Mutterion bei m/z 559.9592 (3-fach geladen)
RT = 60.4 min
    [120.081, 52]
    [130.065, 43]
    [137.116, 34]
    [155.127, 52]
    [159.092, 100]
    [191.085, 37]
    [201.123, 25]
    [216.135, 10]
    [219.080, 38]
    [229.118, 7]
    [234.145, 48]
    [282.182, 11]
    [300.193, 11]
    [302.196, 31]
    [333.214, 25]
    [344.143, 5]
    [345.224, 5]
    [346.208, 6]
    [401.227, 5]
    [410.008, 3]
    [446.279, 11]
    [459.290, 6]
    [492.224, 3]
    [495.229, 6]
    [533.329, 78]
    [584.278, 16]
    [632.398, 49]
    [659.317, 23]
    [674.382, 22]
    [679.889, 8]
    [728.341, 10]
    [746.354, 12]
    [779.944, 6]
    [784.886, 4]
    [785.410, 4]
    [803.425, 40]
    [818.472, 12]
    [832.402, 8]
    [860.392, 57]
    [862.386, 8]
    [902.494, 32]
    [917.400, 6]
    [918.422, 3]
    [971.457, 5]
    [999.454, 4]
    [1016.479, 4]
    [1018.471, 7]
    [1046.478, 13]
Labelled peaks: 234.145 is y2 | 333.214 is y3 | 533.329 is y5 | 632.398 is y6 | 818.472 is y7 | 659.317 is b5 | 746.354 is b6 | 860.392 is b7 | 1046.478 is b8 | 216.135 is y2-H2O | 401.227 is y7-NH3++ | 728.341 is b6-H2O | 832.402 is a7 | 201.123 is internal SL | 282.182 is internal VSL-H2O | 300.193 is internal VSL | 159.092 is imm. W
Proposed peptides:
1) LREMESNWVSLVSK 99%
Formula: C73H120N20O23S; Precursor mass error: +0.1 ppm; Matched intensity: 50%; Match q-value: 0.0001; Organism: Mus musculus

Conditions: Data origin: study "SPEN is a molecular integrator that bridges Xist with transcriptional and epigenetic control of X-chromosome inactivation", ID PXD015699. The sample under study is from Mus musculus. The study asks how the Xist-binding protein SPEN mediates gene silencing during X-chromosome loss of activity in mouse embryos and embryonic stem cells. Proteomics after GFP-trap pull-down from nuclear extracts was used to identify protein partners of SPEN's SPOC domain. Recorded for this sample: material: nuclear extract; extract: GFP-trap immunoprecipitate. Protein digestion was performed with trypsin. MS2 spectra: HCD, acquired on Q Exactive HF-X.